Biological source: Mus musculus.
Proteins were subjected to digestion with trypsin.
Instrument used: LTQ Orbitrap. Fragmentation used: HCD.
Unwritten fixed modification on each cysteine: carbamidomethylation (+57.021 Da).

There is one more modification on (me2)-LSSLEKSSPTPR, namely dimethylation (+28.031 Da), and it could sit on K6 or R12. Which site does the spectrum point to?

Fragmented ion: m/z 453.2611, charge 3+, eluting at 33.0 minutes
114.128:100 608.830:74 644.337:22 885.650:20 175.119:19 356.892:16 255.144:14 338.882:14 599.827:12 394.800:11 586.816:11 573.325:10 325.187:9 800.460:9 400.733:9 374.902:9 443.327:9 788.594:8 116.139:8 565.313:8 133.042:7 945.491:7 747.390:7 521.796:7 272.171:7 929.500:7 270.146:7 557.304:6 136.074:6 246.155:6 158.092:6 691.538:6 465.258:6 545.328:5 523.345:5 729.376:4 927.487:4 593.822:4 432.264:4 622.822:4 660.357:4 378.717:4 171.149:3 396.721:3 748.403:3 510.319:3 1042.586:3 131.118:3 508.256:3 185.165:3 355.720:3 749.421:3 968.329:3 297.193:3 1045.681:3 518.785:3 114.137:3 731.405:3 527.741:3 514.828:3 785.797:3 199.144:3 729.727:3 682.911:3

Evidence: y1 at 175.119, y2 at 272.171 and y6 at 644.337. Fits K6. Does not fit R12. The peptide is (me2)-LSSLEK(me2)SSPTPR, with the modification on K6.

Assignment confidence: 0.90
Ion assignments: 114.128 (a1); 158.092 (y1-NH3); 175.119 (y1); 255.144 (y2-NH3); 270.146 (y5-H2O++); 272.171 (y2); 400.733 (y7++); 465.258 (y8++); 521.796 (y9++); 557.304 (y5); 565.313 (y10++); 599.827 (y11-H2O++); 608.830 (y11++); 644.337 (y6); 800.460 (y7); 929.500 (y8); 1042.586 (y9)